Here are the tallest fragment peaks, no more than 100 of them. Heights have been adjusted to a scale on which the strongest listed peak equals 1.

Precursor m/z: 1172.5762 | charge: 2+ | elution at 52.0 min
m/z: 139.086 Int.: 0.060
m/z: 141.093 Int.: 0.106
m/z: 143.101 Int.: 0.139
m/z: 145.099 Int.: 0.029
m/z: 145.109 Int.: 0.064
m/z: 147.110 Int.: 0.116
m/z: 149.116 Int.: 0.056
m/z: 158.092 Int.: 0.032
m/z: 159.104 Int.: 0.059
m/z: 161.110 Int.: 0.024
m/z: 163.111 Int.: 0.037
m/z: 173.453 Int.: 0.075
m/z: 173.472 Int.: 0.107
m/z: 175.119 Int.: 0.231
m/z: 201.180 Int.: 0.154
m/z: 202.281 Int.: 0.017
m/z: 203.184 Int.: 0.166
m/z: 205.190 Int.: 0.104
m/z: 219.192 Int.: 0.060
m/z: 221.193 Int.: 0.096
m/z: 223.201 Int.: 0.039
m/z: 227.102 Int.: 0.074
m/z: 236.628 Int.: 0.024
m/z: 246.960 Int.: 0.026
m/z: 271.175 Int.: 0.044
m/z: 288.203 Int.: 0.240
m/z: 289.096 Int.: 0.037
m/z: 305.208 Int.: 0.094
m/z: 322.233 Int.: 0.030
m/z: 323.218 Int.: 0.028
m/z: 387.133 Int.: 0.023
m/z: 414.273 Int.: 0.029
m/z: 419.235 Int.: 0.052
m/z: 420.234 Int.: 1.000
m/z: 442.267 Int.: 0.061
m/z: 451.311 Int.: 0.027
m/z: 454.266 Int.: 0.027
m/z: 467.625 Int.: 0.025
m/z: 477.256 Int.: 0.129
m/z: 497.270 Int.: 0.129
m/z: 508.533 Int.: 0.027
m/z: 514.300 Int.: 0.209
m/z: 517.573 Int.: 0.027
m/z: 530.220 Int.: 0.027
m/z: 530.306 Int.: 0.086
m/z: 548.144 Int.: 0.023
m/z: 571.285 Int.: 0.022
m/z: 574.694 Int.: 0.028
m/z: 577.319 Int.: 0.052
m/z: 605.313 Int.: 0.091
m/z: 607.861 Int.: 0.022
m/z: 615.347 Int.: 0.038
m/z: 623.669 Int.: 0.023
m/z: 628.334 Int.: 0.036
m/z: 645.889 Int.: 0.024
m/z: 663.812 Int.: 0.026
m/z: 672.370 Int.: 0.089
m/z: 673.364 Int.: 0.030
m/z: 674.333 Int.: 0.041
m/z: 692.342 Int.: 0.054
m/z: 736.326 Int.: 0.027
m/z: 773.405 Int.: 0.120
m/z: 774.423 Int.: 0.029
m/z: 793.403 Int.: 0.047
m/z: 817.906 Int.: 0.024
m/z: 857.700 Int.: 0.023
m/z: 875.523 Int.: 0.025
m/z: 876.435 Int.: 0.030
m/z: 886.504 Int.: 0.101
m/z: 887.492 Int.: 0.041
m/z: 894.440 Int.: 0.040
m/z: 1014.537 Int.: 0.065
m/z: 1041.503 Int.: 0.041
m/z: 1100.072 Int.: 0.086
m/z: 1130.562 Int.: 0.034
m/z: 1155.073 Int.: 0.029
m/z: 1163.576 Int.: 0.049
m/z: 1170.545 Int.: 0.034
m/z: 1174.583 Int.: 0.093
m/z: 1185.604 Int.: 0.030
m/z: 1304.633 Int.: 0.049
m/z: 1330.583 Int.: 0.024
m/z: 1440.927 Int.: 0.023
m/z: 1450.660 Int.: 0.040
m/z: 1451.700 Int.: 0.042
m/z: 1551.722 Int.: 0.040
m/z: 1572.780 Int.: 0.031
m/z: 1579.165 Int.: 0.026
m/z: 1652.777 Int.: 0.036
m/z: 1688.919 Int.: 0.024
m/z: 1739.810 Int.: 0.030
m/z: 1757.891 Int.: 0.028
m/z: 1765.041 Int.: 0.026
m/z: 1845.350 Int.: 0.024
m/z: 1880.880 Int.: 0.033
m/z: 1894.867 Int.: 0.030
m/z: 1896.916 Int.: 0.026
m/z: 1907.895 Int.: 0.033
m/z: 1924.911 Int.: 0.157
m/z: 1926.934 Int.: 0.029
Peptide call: [iTRAQ8plex]-N[Deamidated]GQSTTFEC[Carbamidomethyl]QITGTPEIR, probability 0.99
PTMs: an iTRAQ 8-plex tag on the N-terminus, deamidation on N1 and carbamidomethylation on C9; Precursor mass error: +2.5 ppm; Bond coverage: 16 of 17; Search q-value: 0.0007; Species: Sus scrofa
Interpreted peaks: 158.09 = y(1)-NH3, 175.12 = y(1), 227.10 = PE internal, 271.18 = y(2)-NH3, 288.20 = y(2), 289.10 = C[Carbamidomethyl]Q internal, 305.21 = tag ion, 420.23 = b(1), 477.26 = b(2), 497.27 = y(4)-NH3, 514.30 = y(4), 577.32 = a(3), 605.31 = b(3), 615.35 = y(5), 672.37 = y(6), 674.33 = b(4)-H2O, 692.34 = b(4), 773.41 = y(7), 793.40 = b(5), 817.91 = y(14)-H2O^2, 876.44 = b(6)-H2O, 886.50 = y(8), 894.44 = b(6), 1014.54 = y(9), 1041.50 = b(7), 1163.58 = precursor-H2O^2, 1170.55 = b(8), 1174.58 = y(10), 1330.58 = b(9), 1450.66 = y(12), 1551.72 = y(13), 1652.78 = y(14), 1739.81 = y(15), 1907.90 = y(17)-NH3, 1924.91 = y(17)

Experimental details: Organism: Sus scrofa domesticus. Sample conditions: run type: fraction series; strain: Duroc x Landrace x Large White crossbred; material: longissimus dorsi skeletal muscle; multiplexed diets: control (1.31% lysine), lysine deficiency (0.83% lysine), lysine rescue, pooled reference; fraction: 10. The proteins had been digested by trypsin. Fragmentation: HCD; instrument: Orbitrap Fusion.